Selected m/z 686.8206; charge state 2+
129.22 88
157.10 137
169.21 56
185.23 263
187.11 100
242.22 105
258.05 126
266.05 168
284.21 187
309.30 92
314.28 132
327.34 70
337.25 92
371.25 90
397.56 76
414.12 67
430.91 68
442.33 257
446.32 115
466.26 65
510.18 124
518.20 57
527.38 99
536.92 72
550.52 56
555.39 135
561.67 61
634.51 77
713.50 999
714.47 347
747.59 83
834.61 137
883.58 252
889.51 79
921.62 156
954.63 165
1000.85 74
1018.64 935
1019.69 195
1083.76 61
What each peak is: 157.10 y1-18 | 169.21 b2-18 | 187.11 b2 | 266.05 b3-18 | 284.21 b3 | 327.34 a4 | 337.25 b4-18 | 446.32 y4 | 510.18 y10^2 | 747.59 y7 | 834.61 y8 | 921.62 y9 | 1018.64 y10 | 1019.69 y10 isotope
Peptide call: EGPAPSSGEDVTAR (0.99)
PTMs: none
Monoisotopic mass: 1371.6266 Da
Share of listed intensity explained: 39%
Taxon: Deinococcus radiodurans
Observed mass: 1371.627 Da
Order taken from the database: E1-G2, G8-D10, V11-R14

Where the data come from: For digestion, trypsin was used. Acquired with HCD fragmentation. Fragment tolerance: 0.5 m/z.